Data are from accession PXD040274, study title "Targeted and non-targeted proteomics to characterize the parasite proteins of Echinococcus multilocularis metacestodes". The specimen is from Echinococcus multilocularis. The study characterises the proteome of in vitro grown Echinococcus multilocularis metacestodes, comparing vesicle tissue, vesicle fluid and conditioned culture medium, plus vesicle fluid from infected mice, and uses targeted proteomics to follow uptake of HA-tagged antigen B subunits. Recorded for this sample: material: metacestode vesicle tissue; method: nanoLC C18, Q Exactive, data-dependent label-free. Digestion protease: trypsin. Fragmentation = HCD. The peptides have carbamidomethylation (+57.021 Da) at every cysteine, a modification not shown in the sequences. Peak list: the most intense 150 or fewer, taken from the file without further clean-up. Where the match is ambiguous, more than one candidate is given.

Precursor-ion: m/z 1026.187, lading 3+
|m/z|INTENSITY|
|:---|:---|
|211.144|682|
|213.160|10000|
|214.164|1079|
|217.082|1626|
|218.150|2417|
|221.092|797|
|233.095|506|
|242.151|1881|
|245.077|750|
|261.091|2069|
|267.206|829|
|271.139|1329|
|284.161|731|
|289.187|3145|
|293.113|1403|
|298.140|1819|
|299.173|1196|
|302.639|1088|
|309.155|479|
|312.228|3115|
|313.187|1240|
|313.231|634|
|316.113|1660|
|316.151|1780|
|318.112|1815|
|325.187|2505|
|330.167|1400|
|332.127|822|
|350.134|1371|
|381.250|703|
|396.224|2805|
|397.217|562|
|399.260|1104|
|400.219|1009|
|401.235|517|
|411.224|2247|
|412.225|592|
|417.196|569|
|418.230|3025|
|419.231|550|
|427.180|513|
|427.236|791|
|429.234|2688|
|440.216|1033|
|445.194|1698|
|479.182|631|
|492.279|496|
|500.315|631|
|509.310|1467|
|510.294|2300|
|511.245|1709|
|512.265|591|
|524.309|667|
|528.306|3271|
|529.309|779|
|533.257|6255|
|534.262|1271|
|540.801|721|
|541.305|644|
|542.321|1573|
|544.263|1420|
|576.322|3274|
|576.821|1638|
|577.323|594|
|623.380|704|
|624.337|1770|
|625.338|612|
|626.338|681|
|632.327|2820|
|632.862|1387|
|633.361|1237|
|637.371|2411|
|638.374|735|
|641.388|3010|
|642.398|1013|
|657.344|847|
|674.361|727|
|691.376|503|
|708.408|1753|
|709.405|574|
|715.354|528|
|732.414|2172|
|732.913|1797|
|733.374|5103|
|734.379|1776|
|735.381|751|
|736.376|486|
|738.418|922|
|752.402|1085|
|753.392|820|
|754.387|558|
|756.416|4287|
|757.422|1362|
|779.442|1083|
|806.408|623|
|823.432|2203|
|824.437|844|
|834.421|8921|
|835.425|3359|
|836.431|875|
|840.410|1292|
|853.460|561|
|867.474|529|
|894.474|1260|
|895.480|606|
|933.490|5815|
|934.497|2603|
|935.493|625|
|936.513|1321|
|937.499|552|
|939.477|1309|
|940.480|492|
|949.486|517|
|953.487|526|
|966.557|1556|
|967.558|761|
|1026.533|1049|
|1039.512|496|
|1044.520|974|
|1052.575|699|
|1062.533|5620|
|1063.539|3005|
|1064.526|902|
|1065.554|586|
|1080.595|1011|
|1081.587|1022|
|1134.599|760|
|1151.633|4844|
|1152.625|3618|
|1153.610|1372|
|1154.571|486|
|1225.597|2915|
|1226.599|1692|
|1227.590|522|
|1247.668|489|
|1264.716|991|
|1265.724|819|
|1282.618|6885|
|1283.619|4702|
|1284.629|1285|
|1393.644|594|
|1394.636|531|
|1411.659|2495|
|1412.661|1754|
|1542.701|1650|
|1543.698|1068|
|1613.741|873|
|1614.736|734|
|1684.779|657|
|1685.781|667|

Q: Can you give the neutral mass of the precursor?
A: 3075.539 Da, i.e. (m/z − 1.00728) × 3.

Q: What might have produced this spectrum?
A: VLVSEIDPINALQAAMEGYEVTTVDEAAK (0.99)

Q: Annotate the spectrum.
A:
211.144 → PI internal
213.160 → b2
214.164 → b2 13C
217.082 → SE internal
218.150 → y2
221.092 → GY internal
233.095 → ME-CO internal
242.151 → LQ internal
245.077 → DE internal
261.091 → ME internal
271.139 → QAA internal
289.187 → y3
293.113 → YE internal
298.140 → VSE-H2O internal
299.173 → INA internal
312.228 → b3
313.187 → ALQ internal
313.231 → b3 13C
316.113 → DEA internal
316.151 → VSE internal
318.112 → MEG internal
325.187 → PIN internal
330.167 → SEI internal
332.127 → AME internal
350.134 → EGY internal
381.250 → b4-H2O
396.224 → PINA internal
399.260 → b4
400.219 → y4-H2O
417.196 → TTVD internal
418.230 → y4
419.231 → y4 13C
429.234 → LVSE internal
440.216 → DPIN internal
445.194 → SEID internal
479.182 → EGYE internal
509.310 → PINAL internal
510.294 → b5-H2O
528.306 → b5
529.309 → b5 13C
533.257 → y5
534.262 → y5 13C
623.380 → b6-H2O
632.327 → y6
637.371 → PINALQ internal
638.374 → PINALQ internal 13C
641.388 → b6
733.374 → y7
734.379 → y7 13C
735.381 → y7 13C2
756.416 → b7
757.422 → b7 13C
834.421 → y8
835.425 → y8 13C
836.431 → y8 13C2
853.460 → b8
933.490 → y9
934.497 → y9 13C
935.493 → y9 13C2
966.557 → b9
967.558 → b9 13C
1044.520 → y10-H2O
1062.533 → y10
1063.539 → y10 13C
1080.595 → b10
1134.599 → b11-NH3
1151.633 → b11
1225.597 → y11
1226.599 → y11 13C
1264.716 → b12
1265.724 → b12 13C
1282.618 → y12
1283.619 → y12 13C
1284.629 → y12 13C2
1393.644 → y13-H2O
1394.636 → y13-H2O 13C
1411.659 → y13
1412.661 → y13 13C
1542.701 → y14
1543.698 → y14 13C
1613.741 → y15
1614.736 → y15 13C
1684.779 → y16
1685.781 → y16 13C